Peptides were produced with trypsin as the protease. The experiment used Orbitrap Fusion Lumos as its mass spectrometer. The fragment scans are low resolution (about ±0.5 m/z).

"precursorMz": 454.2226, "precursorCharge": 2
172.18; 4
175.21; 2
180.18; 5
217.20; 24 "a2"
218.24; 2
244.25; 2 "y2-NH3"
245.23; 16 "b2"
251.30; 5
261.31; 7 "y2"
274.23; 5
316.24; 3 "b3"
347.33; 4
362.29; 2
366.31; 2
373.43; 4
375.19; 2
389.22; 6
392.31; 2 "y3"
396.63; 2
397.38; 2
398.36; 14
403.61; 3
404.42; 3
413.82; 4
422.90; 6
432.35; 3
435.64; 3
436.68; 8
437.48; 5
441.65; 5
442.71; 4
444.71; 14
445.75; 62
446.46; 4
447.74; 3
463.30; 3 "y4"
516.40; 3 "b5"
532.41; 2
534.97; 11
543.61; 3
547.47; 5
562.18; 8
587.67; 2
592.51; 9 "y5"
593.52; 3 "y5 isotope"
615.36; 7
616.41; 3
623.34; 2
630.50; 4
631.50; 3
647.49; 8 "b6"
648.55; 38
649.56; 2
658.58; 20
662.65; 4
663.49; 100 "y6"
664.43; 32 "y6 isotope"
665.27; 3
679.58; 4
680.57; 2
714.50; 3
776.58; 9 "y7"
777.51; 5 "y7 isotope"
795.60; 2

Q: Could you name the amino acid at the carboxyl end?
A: K, that is, lysine.

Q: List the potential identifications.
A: MIAEAMNK
Reliability: 0.99

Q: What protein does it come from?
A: RuBisCO large subunit-binding protein subunit beta, chloroplastic (SELMODRAFT_271545, D8SG19), residues 209 to 216 (shared; other genes: 1).